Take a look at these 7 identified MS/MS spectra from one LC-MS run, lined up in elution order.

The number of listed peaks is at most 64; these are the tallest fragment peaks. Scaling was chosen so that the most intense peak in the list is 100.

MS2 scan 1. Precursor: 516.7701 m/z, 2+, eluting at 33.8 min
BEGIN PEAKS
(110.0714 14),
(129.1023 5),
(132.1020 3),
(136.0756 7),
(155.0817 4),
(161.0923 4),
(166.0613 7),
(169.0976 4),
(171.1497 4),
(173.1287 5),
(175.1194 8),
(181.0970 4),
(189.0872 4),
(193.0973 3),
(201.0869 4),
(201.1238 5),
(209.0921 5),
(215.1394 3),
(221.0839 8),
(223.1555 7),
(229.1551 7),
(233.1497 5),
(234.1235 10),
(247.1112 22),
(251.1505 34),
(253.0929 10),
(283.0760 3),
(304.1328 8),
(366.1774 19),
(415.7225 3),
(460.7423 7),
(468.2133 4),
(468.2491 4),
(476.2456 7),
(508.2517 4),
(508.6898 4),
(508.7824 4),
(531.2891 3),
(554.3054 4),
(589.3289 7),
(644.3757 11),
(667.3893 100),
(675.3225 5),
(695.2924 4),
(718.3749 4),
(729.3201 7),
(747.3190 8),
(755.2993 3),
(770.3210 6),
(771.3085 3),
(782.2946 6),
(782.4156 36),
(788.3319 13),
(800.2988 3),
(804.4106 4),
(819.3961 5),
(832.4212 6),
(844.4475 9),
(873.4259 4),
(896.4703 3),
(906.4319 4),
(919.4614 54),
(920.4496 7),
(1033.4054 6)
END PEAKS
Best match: LSNELATER (prob. 98%)
Chemical formula: C42H73N13O17 | Bond coverage: 6 of 8 | Residues whose order the peaks leave open: A6-E8
Labelled peaks: y8+ (919.4614) | y1+ (175.1194) | y4+ (476.2456) | y5+ (589.3289) | y7+ (832.4212) | b2+ (201.1238) | a2+ (173.1287) | p-NH3++ (508.2517) | y6+ (718.3749)

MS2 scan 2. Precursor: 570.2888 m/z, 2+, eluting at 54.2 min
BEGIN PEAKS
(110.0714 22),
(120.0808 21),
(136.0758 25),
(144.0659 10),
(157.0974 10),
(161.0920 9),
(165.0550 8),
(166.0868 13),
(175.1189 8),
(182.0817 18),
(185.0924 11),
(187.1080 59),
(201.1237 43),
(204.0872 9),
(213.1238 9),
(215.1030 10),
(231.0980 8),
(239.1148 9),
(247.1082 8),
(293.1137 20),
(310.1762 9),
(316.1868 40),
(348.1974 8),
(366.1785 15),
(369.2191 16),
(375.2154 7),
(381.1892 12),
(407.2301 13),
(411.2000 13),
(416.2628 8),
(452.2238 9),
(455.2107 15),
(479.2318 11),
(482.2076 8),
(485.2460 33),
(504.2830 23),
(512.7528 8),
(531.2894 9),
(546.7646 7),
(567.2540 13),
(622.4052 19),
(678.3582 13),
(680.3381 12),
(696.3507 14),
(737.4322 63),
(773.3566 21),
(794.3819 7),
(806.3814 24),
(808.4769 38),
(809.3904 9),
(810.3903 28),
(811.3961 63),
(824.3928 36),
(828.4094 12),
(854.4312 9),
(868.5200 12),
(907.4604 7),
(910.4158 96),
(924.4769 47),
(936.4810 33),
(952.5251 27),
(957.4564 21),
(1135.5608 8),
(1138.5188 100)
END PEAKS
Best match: THAAADLGSPSL (prob. 95%)
Chemical formula: C48H78N14O18 | Bond coverage: 6 of 11 | Residues whose order the peaks leave open: T1-H2, G8-S9, P10-L12
Labelled peaks: y2-H2O+ (201.1237) | y3+ (316.1868) | b9+ (824.3928) | b9-H2O+ (806.3814) | Imm-H (110.0714) | b6+ (567.2540) | b4+ (381.1892) | b7+ (680.3381) | b2+ (239.1148) | b5+ (452.2238)

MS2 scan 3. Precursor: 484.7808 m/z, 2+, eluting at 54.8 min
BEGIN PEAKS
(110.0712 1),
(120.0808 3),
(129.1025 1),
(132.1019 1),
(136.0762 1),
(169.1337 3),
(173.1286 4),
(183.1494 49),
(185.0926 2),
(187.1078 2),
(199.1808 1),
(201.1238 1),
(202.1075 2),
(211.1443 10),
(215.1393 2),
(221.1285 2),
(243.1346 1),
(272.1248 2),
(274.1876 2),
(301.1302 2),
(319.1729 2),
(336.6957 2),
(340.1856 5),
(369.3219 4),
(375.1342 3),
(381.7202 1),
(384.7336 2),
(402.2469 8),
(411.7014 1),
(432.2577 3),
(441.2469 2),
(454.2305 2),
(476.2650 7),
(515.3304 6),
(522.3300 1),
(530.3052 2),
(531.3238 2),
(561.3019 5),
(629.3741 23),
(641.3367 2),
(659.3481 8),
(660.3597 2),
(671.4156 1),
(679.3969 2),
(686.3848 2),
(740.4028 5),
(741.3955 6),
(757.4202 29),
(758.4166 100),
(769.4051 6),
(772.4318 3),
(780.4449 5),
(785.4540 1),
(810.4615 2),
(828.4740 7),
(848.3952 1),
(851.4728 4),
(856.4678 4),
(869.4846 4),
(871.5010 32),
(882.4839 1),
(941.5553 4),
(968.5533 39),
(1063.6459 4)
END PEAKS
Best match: PIENIQRV (prob. 98%)
Chemical formula: C42H73N13O13 | Bond coverage: 7 of 7 | Residues whose order the peaks leave open: none
Labelled peaks: y6+ (758.4166) | a2+ (183.1494) | p+ (968.5533) | y7+ (871.5010) | y5+ (629.3741) | b2+ (211.1443) | y3+ (402.2469) | p-NH3++ (476.2650) | y6-NH3+ (741.3955) | y4+ (515.3304) | b3+ (340.1856) | y6-H2O+ (740.4028) | b7+ (851.4728) | y2+ (274.1876) | b4+ (454.2305) | internal IE-CO (215.1393) | internal IE (243.1346)

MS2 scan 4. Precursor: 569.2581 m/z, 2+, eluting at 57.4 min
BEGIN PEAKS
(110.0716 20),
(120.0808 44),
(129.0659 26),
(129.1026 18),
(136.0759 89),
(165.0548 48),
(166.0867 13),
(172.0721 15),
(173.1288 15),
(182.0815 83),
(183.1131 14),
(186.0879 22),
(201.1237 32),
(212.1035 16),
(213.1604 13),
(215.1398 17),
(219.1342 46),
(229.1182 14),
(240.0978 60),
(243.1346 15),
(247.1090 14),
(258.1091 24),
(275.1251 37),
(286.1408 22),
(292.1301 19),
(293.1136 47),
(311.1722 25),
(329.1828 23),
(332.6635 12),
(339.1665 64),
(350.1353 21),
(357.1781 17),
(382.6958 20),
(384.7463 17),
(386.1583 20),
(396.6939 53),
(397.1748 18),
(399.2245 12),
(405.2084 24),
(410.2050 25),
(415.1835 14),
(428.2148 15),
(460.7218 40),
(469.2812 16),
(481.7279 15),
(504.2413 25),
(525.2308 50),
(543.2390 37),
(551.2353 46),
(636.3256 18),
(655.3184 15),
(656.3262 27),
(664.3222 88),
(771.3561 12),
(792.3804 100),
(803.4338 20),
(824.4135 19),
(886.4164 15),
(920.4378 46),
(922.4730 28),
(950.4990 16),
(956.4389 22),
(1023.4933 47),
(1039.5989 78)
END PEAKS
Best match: EQVADIDGQY (prob. 99%)
Chemical formula: C48H72N12O20 | Bond coverage: 7 of 9 | Residues whose order the peaks leave open: E1-Q2, G8-Q9
Labelled peaks: Imm-Y (136.0759) | y1+ (182.0815) | b3-H2O+ (339.1665) | b2-H2O+ (240.0978) | b5-H2O+ (525.2308) | y2-NH3+ (293.1136) | b5+ (543.2390) | b6+ (656.3262) | b4-H2O+ (410.2050) | b2+ (258.1091) | a3+ (329.1828) | b9+ (956.4389) | internal VAD (286.1408) | y3-NH3+ (350.1353) | y2-H2O+ (292.1301) | b3+ (357.1781) | b4+ (428.2148) | internal ADID (415.1835) | b7+ (771.3561) | internal VADI (399.2245)
Likely co-fragmented peptide: HHEFLQQSL/2 at m/z 569.79, with y2+ (219.1342) | b2+ (275.1251) | b4+ (551.2353) | b5+ (664.3222) | b6+ (792.3804) | b7+ (920.4378)

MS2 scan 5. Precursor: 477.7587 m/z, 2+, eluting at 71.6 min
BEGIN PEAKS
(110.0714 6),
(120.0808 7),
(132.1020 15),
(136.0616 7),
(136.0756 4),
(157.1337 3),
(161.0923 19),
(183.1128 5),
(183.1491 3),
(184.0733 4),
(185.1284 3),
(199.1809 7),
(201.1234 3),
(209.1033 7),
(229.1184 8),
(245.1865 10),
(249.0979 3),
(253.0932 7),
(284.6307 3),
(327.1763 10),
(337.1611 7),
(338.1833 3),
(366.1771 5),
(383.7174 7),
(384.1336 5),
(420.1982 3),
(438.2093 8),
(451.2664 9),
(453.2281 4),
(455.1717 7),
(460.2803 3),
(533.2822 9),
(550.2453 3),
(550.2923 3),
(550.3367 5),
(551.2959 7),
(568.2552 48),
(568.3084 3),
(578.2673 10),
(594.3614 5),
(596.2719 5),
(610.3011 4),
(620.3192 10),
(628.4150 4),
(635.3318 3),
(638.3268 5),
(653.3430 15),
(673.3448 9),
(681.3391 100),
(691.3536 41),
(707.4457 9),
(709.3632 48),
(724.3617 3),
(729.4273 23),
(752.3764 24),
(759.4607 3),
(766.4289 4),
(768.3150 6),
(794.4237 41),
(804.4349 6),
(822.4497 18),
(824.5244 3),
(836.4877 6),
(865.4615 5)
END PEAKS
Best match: IAMHDIIAA (prob. 95%)
Chemical formula: C42H71N11O12S | Bond coverage: 6 of 8 | Residues whose order the peaks leave open: I1-A2, M3-H4
Labelled peaks: b6+ (681.3391) | b5+ (568.2552) | b7+ (794.4237) | y7-H2O+ (752.3764) | y2+ (161.0923) | a6+ (653.3430) | internal AMHD (455.1717) | Imm-H (110.0714) | b8+ (865.4615) | internal HDI (366.1771) | internal MHD (384.1336) | b4+ (453.2281) | a7+ (766.4289) | a2+ (157.1337) | b5++ (284.6307) | b2+ (185.1284) | b5-H2O+ (550.2453)

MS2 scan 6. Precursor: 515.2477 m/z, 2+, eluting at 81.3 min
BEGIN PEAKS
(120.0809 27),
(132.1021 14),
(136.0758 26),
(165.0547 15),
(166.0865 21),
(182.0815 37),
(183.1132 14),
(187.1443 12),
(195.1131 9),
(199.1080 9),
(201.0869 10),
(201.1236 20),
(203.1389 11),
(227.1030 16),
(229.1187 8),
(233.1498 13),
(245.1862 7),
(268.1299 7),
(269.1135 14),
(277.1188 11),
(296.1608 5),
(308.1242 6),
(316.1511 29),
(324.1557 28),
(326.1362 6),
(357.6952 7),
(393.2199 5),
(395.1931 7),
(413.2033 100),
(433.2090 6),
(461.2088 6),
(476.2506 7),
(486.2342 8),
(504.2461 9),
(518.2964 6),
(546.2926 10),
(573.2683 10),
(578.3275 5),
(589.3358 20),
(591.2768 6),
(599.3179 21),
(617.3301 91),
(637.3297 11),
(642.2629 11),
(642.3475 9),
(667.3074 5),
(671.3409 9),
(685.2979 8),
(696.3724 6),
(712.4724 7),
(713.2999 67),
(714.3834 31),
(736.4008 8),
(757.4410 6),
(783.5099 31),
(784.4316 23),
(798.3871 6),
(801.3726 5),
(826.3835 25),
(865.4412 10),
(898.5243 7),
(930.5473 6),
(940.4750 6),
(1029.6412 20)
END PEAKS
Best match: EVFTGGIGSY (prob. 90%)
Chemical formula: C47H68N10O16 | Bond coverage: 5 of 9 | Residues whose order the peaks leave open: E1-V2, F3-G6
Labelled peaks: y1+ (182.0815) | Imm-F (120.0809) | Imm-Y (136.0758) | a2+ (201.1236) | y2+ (269.1135) | b6-H2O+ (573.2683) | b2+ (229.1187) | y3-H2O+ (308.1242) | y3+ (326.1362) | b6+ (591.2768) | y8+ (801.3726)

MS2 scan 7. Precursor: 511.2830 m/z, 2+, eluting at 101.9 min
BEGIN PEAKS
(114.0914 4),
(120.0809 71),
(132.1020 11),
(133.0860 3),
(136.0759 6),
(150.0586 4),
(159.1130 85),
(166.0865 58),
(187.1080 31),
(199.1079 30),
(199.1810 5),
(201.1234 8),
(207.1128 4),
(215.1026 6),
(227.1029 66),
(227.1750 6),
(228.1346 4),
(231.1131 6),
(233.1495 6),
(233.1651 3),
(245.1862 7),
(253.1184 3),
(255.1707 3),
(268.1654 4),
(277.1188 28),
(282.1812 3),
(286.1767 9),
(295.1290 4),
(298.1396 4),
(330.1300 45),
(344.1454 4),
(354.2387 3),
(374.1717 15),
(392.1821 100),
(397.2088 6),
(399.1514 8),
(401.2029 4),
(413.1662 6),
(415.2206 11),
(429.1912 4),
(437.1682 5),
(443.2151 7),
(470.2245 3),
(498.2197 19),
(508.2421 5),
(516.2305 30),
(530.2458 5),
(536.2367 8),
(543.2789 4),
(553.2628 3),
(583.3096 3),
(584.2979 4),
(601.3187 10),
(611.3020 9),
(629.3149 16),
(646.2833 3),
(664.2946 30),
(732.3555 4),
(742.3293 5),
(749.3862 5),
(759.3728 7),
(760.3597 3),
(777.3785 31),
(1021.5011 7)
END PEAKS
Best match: YASDVQLIL (prob. 90%)
Chemical formula: C47H76N10O15 | Bond coverage: 5 of 8 | Residues whose order the peaks leave open: Y1-D4
Labelled peaks: b7+ (777.3785) | b6+ (664.2946) | y1+ (132.1020) | b5+ (536.2367) | y2+ (245.1862) | b7-H2O+ (759.3728) | Imm-Y (136.0759) | y2-H2O+ (227.1750) | b4+ (437.1682) | a7+ (749.3862) | a5+ (508.2421) | a2+ (207.1128) | y1-H2O+ (114.0914) | b6-H2O+ (646.2833) | b7-NH3+ (760.3597)
Likely co-fragmented peptide: SVVDDIPEF/2 at m/z 510.75, with y1+ (166.0865) | b2+ (187.1080) | b3+ (286.1767) | y2+ (295.1290) | y3+ (392.1821) | b4+ (401.2029) | b5+ (516.2305) | b6+ (629.3149)

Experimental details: The sample was prepared from Homo sapiens. Take into account that no protease digestion was applied to these peptides. Spectrometer: Orbitrap Ascend.